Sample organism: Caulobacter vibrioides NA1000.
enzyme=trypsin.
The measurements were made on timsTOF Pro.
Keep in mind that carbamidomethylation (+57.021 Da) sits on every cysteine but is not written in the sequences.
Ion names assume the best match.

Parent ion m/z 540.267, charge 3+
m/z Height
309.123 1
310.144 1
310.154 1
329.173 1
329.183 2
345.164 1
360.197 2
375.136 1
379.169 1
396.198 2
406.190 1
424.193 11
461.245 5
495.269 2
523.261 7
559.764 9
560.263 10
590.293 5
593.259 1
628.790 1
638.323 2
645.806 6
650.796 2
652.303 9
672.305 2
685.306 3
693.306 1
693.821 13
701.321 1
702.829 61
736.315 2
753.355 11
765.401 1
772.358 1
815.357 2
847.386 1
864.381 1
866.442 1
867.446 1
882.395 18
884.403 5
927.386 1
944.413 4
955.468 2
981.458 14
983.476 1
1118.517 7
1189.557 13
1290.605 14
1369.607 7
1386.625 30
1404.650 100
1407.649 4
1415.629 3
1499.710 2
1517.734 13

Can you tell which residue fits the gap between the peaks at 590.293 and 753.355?
Measured gap 163.062 versus residue mass 163.063: a match to tyrosine (Y).

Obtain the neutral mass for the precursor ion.
1617.779 Da, which is the difference m/z − 1.00728 multiplied by 3.

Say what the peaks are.
ion	m/z
y3	360.20
y4	461.25
y5	590.29
y6	753.36
y7	882.40
y8	981.46
y9	1118.52
y9++	559.76
y10	1189.56
y11	1290.61
y11++	645.81
y12	1404.65
y12++	702.83
y13	1517.73
b3	329.18
b6	638.32
b8	866.44
y7-H2O	864.38
y12-H2O	1386.63
y12-H2O++	693.82
y13-H2O	1499.71
int. NTAH	424.19
y9++ isotope	560.26

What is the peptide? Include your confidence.
TINTAHVEYETANR [99%]